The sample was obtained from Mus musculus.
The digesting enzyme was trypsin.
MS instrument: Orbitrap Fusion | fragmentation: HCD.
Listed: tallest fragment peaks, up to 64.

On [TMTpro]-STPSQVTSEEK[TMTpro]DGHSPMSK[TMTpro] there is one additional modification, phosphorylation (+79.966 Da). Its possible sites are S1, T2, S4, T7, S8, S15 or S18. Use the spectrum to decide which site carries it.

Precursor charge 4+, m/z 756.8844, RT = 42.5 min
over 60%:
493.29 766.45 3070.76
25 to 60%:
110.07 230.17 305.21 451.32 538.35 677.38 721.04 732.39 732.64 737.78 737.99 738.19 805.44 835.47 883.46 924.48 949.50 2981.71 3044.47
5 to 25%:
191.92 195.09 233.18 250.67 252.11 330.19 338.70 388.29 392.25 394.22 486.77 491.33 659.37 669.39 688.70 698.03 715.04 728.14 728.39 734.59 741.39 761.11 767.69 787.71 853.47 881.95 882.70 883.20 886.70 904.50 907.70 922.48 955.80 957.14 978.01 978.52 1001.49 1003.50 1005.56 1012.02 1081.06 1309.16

Answer: S15 ([TMTpro]-STPSQVTSEEK[TMTpro]DGHS[Phospho]PMSK[TMTpro]). When tested against y2+ at 538.35, y3+ at 669.39 and y4+ at 766.45, the placement at S15 holds and the placement at S18 does not. Putting the modification on S15 matches b14+++ at 698.03, b12++ at 949.50 and b13++ at 978.01; putting it on S8 does not. Placement on S15 fits b12++ at 949.50, b13++ at 978.01 and b7+ at 1005.56; placement on T7 does not.

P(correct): 0.99
Identified fragments: {"imm. H": 110.07, "int. GH": 195.09, "whole tag": 305.21, "b1+": 392.25, "y1+": 451.32, "y6-H3PO4++": 486.77, "b2+": 493.29, "y2+": 538.35, "b4-H2O+": 659.37, "y3+": 669.39, "b4+": 677.38, "b14+++": 698.03, "precursor-H3PO4++++": 732.39, "precursor-H3PO4++++ isotope": 732.64, "y4+": 766.45, "b5+": 805.44, "y5-H3PO4+": 835.47, "y10-H3PO4++": 853.47, "b6+": 904.50, "b12++": 949.50, "b13++": 978.01, "b13++ isotope": 978.52, "y12-H2O++": 1001.49, "b7+": 1005.56, "y13-H3PO4++": 1012.02, "b15-H3PO4++": 1081.06}